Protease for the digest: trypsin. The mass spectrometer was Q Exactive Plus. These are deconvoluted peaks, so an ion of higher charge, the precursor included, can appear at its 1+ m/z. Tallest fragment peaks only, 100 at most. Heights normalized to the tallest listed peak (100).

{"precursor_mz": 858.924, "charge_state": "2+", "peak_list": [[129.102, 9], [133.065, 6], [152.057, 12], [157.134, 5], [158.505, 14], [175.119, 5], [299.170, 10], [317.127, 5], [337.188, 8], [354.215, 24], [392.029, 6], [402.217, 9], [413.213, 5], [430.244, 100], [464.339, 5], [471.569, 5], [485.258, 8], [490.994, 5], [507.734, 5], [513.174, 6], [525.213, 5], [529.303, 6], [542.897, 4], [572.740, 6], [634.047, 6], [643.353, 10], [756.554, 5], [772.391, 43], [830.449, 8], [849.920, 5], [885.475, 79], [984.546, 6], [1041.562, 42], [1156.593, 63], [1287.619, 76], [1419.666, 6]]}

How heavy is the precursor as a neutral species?
Multiplying (m/z − 1.00728) by 2 gives a neutral mass of 1715.833 Da.

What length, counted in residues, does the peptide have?
The peptide has 17 residues.

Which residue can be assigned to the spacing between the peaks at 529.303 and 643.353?
The spacing comes out at 114.050. That corresponds to asparagine (N), residue mass 114.043.

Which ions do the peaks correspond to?
175.119 y1, 430.244 y4, 529.303 y5, 643.353 y6, 772.391 y7, 885.475 y8, 984.546 y9, 1041.562 y10, 1156.593 y11, 299.170 b4, 1287.619 b13, 413.213 y4-17, 849.920 prec-18^2

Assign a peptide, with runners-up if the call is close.
AGLGMMDGVLENVPSAR
Estimated confidence: 99%

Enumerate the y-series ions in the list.
y1, y4, y5, y6, y7, y8, y9, y10 and y11.

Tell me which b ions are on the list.
b4 and b13.

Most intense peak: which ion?
Ion y4 is the peak at m/z 430.244: the last 4 residues (PSAR), charge 1+.

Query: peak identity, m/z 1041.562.
The ion observed at m/z 1041.562 is y10. It represents the last 10 residues (GVLENVPSAR), charge 1+.